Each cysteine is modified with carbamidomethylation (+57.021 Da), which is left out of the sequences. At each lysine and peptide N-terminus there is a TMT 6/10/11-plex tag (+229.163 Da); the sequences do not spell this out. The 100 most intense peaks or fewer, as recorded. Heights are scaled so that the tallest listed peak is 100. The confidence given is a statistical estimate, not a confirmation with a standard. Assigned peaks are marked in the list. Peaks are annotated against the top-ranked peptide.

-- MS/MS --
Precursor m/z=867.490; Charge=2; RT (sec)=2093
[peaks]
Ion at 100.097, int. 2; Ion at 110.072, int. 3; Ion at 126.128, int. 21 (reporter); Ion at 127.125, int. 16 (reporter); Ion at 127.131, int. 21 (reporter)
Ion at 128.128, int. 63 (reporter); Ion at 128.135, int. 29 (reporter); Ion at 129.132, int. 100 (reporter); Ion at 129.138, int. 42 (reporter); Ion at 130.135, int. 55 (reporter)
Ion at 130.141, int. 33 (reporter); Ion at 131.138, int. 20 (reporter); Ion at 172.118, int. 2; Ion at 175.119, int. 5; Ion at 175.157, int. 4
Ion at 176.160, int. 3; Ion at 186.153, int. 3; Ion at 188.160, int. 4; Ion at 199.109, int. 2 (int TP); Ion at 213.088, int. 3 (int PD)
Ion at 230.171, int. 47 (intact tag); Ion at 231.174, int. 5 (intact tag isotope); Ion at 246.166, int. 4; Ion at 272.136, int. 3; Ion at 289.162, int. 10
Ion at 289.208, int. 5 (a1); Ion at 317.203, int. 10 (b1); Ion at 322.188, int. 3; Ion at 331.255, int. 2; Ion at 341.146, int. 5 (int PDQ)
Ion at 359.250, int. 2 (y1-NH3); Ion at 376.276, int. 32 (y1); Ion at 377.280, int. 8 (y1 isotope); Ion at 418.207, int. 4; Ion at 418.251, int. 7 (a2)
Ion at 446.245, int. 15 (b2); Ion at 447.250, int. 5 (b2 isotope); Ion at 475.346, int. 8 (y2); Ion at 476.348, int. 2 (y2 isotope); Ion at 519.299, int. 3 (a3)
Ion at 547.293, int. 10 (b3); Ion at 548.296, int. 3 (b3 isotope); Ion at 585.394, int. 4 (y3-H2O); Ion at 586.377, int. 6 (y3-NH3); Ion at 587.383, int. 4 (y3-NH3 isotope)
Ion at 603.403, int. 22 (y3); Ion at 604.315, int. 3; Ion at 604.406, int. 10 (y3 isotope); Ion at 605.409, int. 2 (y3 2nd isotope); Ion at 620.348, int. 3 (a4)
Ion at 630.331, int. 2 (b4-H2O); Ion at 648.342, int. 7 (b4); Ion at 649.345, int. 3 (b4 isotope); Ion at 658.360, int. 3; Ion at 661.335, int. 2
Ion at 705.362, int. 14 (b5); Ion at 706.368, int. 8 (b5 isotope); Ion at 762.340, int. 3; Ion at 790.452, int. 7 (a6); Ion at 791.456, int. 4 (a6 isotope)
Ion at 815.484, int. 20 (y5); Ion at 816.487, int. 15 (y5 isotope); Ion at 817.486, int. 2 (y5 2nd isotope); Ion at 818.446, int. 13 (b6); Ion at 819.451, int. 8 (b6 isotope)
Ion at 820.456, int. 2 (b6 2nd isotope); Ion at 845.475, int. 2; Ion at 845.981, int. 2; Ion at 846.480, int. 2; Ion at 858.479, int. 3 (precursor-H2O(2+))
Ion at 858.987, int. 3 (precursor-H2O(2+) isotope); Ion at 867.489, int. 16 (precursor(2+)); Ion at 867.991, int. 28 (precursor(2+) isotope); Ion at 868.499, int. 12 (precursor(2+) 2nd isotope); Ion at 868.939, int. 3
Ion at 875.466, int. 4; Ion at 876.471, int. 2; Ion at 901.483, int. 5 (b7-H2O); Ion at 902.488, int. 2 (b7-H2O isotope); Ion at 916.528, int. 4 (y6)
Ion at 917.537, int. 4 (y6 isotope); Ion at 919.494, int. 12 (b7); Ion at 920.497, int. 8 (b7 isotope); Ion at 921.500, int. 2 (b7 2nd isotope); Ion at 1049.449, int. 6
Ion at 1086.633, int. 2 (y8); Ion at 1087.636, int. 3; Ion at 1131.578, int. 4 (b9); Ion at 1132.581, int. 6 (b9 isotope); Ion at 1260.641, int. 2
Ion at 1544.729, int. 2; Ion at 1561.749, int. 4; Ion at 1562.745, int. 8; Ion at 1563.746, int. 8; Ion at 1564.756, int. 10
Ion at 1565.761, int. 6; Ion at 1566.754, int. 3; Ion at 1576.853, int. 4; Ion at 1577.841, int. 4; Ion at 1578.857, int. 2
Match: SETTGLTPDQVK
Conf.: confident
Formula: C69[13C]8H130N16[15N]2O26
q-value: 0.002
Protein's organism: Mus musculus
Precursor neutral mass: 1732.965 Da
Order taken from the database: P8-D9

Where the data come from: Material from Mus musculus was analysed. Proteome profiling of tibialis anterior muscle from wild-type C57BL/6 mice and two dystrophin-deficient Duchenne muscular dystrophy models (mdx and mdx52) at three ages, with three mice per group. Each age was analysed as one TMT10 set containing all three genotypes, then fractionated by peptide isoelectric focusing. Sample details: strain: C57BL/6 background; material: tibialis anterior muscle; health: mixed: healthy and Duchenne muscular dystrophy models; multiplexed genotypes: wild type, mdx, mdx52 (3 mice each); fraction: IEF fraction 33. Proteolysis: trypsin. For these measurements the instrument was Q Exactive and fragmentation was done by HCD.